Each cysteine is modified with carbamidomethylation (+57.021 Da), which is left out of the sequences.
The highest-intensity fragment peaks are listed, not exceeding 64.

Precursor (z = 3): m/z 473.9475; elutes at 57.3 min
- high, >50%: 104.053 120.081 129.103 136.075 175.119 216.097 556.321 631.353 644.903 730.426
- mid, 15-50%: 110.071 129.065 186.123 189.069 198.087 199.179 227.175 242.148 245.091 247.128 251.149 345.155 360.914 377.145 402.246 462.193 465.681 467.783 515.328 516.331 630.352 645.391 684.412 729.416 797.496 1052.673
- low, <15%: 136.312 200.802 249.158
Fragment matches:
104.053 M immonium
110.071 H immonium
175.119 y1
189.069 b2
242.148 GLA internal
467.783 y8^2+
556.321 y5
644.903 y12^2+
684.412 y6
797.496 y7
Possible identities: {"MGLALHLKPAVNR": "near certain, 99%"}
Formula: C63H110N20O15S; Backbone bonds with an ion: 7 of 12; Protein: Probable licABCH operon regulator (BATR1942_17255, A0ABM5M2B9); Neutral mass: 1418.821 Da

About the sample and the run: Source organism: Bacillus atrophaeus ATCC 9372. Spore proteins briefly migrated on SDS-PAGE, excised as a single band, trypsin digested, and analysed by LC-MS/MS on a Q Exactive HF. Sample conditions: strain: ATCC 9372; material: spores; extract: SDS-PAGE single band, trypsin digest. For digestion, trypsin was used. The instrument was Q Exactive HF.